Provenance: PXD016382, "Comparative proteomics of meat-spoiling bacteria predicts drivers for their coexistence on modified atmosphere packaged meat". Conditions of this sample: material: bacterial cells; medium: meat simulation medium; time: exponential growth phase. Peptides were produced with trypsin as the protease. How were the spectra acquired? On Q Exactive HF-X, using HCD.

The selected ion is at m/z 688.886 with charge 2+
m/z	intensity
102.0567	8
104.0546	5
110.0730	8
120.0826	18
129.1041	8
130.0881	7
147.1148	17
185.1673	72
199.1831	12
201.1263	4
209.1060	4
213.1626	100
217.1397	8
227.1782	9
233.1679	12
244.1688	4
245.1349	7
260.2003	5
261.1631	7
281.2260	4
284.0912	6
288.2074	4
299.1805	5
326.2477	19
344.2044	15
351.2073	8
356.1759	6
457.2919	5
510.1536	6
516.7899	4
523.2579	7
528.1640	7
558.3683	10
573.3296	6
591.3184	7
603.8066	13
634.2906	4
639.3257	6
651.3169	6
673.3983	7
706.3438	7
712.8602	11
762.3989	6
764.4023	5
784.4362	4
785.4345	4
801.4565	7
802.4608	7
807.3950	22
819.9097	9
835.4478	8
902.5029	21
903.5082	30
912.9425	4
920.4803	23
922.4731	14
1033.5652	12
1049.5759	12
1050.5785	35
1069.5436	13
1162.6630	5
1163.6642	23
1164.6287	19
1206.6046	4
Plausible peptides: {"LVMLLTDSDTIR": "99%"}
Share of listed intensity explained: 35%
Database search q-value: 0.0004
Observed mass: 1375.757 Da
Ion assignments: 104.05 (M immonium), 185.17 (a2), 213.16 (b2), 288.21 (y2), 344.20 (b3), 457.29 (b4), 591.32 (y5), 706.34 (y6), 807.40 (y7), 920.48 (y8), 1033.57 (y9)